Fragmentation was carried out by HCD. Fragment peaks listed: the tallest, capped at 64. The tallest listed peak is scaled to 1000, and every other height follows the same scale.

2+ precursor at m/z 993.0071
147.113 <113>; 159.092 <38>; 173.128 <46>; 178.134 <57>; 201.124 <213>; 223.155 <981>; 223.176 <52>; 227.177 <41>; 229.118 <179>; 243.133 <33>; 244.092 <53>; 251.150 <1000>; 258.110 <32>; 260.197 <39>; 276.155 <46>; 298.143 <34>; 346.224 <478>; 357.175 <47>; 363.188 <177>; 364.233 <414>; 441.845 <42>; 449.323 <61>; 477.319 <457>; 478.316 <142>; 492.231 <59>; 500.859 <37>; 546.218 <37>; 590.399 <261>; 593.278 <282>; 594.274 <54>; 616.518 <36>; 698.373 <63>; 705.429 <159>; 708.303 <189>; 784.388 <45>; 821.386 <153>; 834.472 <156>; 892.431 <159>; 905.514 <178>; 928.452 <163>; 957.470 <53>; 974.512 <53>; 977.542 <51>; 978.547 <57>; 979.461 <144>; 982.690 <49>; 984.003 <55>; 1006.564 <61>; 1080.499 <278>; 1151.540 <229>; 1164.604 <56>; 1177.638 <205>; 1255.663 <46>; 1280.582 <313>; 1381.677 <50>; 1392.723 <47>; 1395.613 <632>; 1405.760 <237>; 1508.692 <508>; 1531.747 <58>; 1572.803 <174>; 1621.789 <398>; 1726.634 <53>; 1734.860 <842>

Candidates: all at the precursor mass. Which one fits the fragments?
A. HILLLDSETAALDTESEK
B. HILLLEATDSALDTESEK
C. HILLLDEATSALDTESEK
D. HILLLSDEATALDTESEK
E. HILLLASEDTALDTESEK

C
b and y ion matches: 20 for A, 20 for B, 25 for C, 18 for D and 18 for E.

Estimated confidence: almost certain
Fragment assignments:
- y1, 147.113
- int. LD-CO, 201.124
- a2, 223.155
- int. IL, 227.177
- int. LD, 229.118
- b2, 251.150
- y2, 276.155
- b3-H2O, 346.224
- y3, 363.188
- b3, 364.233
- a4, 449.323
- b4, 477.319
- y4, 492.231
- b5, 590.399
- y5, 593.278
- b6, 705.429
- y6, 708.303
- y7, 821.386
- b7, 834.472
- y8, 892.431
- b8, 905.514
- y9, 979.461
- precursor-H2O++, 984.003
- b9, 1006.564
- y10, 1080.499
- y11, 1151.540
- y12, 1280.582
- b13, 1392.723
- y13, 1395.613
- y14, 1508.692
- y15, 1621.789
- y16, 1734.860